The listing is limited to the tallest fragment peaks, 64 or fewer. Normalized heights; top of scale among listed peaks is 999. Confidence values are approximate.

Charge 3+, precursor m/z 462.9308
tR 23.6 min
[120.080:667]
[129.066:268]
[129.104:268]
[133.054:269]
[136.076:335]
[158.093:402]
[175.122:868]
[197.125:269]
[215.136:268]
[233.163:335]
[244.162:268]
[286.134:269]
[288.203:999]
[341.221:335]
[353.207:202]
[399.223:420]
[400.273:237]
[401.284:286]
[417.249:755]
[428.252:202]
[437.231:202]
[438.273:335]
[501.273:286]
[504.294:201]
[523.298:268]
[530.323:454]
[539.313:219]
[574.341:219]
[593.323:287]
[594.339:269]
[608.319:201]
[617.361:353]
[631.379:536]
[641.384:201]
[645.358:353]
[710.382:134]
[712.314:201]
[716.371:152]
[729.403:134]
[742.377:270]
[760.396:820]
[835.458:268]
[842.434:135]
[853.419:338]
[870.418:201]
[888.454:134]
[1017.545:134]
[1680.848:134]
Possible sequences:
#1 KKLEQDDLELR - 0.90
Modifications: none | Molecular formula: C59H103N17O21 | Theoretical neutral mass: 1385.7514 Da | Explained intensity: 36% | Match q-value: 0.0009 | Protein: Dynein regulatory complex protein 9 (Iqcg, Q80W32) | Protein positions: 364-374 | Taxon: Mus musculus | Neutral mass: 1385.771 Da
Ions assigned: 175.12 = y1 +R, 288.20 = y2 +L, 417.25 = y3 +E, 530.32 = y4 +L, 645.36 = y5 +D, 760.40 = y6 +D, 888.45 = y7 +Q, 129.10 = b2^2+ +KK, 158.09 = y1-NH3, 742.38 = y6-H2O, 870.42 = y7-H2O

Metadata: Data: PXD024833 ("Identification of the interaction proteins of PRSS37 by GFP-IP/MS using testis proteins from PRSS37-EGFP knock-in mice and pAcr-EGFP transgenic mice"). Species sampled: Mus musculus. The peptides result from digestion with trypsin. Instrument used: TripleTOF 5600.